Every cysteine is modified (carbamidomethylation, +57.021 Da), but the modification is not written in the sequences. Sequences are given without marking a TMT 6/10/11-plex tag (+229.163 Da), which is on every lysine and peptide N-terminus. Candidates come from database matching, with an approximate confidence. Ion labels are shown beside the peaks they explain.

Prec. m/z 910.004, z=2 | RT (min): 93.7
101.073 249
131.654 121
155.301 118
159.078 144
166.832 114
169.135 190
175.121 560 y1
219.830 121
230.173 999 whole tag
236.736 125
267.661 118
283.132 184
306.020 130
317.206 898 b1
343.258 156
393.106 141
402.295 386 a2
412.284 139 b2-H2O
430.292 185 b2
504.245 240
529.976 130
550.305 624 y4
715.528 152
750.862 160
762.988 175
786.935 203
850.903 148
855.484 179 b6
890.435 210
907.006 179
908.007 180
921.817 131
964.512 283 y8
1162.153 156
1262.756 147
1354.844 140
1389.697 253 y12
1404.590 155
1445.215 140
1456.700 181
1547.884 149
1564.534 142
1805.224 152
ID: SLPVNDSVLDVFER
Match confidence: 0.90
Chemical formula: C78[13C]4H132N19[15N]O26
Calculated mass: 1817.9726 Da
Intensity explained: 47%
Cleavages seen: 5 of 13
Protein: Complement component C8 gamma chain (C8g, Q8VCG4)
Stretches of unproven order: P3-D6, S7-D10, V11-E13

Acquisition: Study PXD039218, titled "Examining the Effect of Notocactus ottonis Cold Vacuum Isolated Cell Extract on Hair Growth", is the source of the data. Experimental condition: organism: Mus musculus; material: skin; treatment: vehicle (propylene glycol, ethanol, water); time: 1 week; fraction: 4. Peptides were generated by digestion with trypsin. Fragmentation was carried out by HCD, with Q Exactive as the instrument.